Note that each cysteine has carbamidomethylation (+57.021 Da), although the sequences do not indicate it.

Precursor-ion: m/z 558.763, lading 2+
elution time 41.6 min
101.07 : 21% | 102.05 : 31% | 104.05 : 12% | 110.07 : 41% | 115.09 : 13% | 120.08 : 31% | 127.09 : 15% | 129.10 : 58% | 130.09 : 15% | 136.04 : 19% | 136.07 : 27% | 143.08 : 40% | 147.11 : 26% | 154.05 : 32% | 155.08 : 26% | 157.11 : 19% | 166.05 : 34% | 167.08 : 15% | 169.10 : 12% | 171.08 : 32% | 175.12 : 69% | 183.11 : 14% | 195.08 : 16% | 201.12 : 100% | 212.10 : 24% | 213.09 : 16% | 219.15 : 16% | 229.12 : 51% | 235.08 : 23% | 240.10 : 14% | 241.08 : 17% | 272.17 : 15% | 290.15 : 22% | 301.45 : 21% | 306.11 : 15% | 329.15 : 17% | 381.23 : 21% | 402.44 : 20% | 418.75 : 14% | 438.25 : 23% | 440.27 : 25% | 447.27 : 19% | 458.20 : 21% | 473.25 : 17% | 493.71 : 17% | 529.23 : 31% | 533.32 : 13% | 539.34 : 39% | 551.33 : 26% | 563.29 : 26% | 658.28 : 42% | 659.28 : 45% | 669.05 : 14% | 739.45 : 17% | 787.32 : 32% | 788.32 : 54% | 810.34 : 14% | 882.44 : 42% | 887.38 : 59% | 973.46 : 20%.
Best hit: SM(+15.99)AMELGPHK
Certainty: confident
Mods: oxidation on M2
Molecular formula: C46H77N13O15S2
Calculated mass: 1115.5104 Da
Backbone bonds with an ion: 6 of 9
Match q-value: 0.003
Precursor neutral mass: 1115.511 Da
Annotation: {"y1": 147.11, "y3": 381.23, "y4": 438.25, "y5": 551.33, "y8": 882.44, "b2": 235.08, "b3": 306.11, "y1-H2O": 129.10, "y1-NH3": 130.09, "b2-CH4SO": 171.08, "immonium E": 102.05, "immonium M": 104.05, "immonium H": 110.07}

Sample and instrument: The material is from Sus scrofa domesticus. Protease: trypsin. Which instrument and fragmentation? Q Exactive HF and HCD.